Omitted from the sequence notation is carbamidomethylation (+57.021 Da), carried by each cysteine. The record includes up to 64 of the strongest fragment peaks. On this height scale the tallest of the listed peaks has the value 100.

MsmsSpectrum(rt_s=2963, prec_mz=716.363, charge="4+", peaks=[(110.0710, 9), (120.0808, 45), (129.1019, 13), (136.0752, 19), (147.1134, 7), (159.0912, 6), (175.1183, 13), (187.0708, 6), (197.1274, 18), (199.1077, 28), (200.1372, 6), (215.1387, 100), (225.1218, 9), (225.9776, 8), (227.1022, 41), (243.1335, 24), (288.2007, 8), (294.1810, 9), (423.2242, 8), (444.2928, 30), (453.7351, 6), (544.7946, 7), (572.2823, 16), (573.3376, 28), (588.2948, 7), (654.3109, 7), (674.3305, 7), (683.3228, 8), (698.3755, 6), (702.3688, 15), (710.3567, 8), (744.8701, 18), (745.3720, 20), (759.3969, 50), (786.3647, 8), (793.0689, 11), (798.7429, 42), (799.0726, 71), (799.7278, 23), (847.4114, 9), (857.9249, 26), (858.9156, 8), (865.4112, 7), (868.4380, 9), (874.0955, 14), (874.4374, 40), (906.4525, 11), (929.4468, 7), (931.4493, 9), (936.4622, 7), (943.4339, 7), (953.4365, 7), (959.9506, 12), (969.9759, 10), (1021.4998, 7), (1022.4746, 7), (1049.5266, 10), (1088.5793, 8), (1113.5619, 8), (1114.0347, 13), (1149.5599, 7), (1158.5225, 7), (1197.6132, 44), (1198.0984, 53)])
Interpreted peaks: 175.1183 (y_1), 288.2007 (y_2), 444.2928 (y_4), 573.3376 (y_5), 702.3688 (y_6), 759.3969 (y_7), 906.4525 (y_8), 453.7351 (y_8^2), 1021.4998 (y_9), 1113.5619 (y_20^2), 1197.6132 (y_22^2), 798.7429 (y_22^3), 874.0955 (y_24^3), 243.1335 (b_2), 225.1218 (b_2-18), 847.4114 (b_8-18), 969.9759 (b_18-18^2), 215.1387 (a_2), 187.0708 (internal-GE), 199.1077 (internal-PE-28), 227.1022 (internal-PE), 110.0710 (imm H), 120.0808 (imm F), 799.0726 (y_22^3 iso1), 874.4374 (y_24^3 iso1)
Proposed peptides:
1) EIPEPAEVLRPHTSPSTDFGEEGVLR: 0.90
PTMs: none; Formula: C125H196N34O43; Theoretical neutral mass: 2861.4196 Da; Backbone bonds with an ion: 11 of 25; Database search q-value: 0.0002; Precursor neutral mass: 2861.423 Da

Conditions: Taxonomy: Scophthalmus maximus. The sample: material: liver lipid droplets; time: 48 hours post-injection; treatment: PBS injection (control). The digesting enzyme was trypsin. MS instrument: Q Exactive HF | fragmentation: HCD.